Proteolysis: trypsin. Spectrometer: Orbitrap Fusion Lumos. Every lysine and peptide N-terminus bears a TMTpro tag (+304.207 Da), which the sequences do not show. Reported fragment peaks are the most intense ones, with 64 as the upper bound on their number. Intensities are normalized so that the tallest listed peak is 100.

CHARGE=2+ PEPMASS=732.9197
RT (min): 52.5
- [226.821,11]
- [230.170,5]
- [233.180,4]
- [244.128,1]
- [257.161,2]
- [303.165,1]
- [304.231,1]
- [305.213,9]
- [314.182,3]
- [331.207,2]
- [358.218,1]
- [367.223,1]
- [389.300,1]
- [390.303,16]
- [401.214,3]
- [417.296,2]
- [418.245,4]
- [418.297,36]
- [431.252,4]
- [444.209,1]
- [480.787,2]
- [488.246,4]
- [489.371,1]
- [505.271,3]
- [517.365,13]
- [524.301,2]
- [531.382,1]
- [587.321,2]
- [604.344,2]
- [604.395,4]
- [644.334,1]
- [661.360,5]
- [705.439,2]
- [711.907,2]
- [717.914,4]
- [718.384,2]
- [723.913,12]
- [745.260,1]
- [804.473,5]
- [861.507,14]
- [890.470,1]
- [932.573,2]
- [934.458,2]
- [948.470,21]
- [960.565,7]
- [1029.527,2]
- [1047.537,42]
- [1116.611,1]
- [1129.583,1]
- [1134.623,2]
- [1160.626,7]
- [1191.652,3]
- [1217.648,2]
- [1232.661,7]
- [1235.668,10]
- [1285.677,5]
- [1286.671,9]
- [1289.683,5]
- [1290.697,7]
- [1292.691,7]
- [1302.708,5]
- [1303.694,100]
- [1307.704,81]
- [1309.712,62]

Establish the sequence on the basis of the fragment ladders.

Precursor m/z 732.9197, charge 2+, neutral mass 1463.825 Da.

y ions, from the C-terminus, starting at water plus a proton (19.018):
y? 331.207: +312.189 = a gap consistent with R + R
y? 418.245: +87.038 = S
y? 505.271: +87.026 = S
y? 604.344: +99.073 = V
y? 661.360: +57.016 = G
y? 948.470: +287.110 = a gap that could be T + W
y? 1047.537: +99.067 = V
Delta mass, final y ion to intact peptide (MH+): 417.30 = L/I with the terminal +304.21

b ladder, read from the N-terminal end, beginning with a proton (1.007):
b1 418.297: +417.290 = L/I with the terminal +304.21
b2 517.365: +99.068 = V
b3 604.395: +87.030 = S
b5 804.473: +200.078 = a gap that could be A + E, or C + P
b6 861.507: +57.034 = G
b7 960.565: +99.058 = V
b9 1134.623: +174.058 = a gap that could be A + C, or S + S
b10 1191.652: +57.029 = G
From the last b ion to the whole peptide (MH+ - H2O): 255.17 = a gap that could be R + V

Sequence with mass gaps: LVS{200.078}GVSSG{255.17}. Each L may be isoleucine.

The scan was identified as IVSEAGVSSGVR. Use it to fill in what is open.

EA accounts for the 200.078 gap (calc. 200.080).
VR accounts for the 255.17 gap (calc. 255.170).
Total: 1463.827 Da calculated, 1463.825 Da from the precursor.

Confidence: very strong, 99%
Ions assigned:
| m/z | ion |
|---|---|
| 331.207 | y(3) |
| 418.245 | y(4) |
| 505.271 | y(5) |
| 604.344 | y(6) |
| 661.360 | y(7) |
| 948.470 | y(10) |
| 1047.537 | y(11) |
| 418.297 | b(1) |
| 517.365 | b(2) |
| 604.395 | b(3) |
| 804.473 | b(5) |
| 861.507 | b(6) |
| 960.565 | b(7) |
| 1134.623 | b(9) |
| 1191.652 | b(10) |
| 257.161 | y(2)-NH3 |
| 314.182 | y(3)-NH3 |
| 401.214 | y(4)-NH3 |
| 488.246 | y(5)-NH3 |
| 644.334 | y(7)-NH3 |
| 1029.527 | y(11)-H2O |
| 1116.611 | b(9)-H2O |
| 390.303 | a(1) |
| 489.371 | a(2) |
| 932.573 | a(7) |
| 723.913 | precursor-H2O^2+ |
| 244.128 | internal GVS |
| 305.213 | intact tag |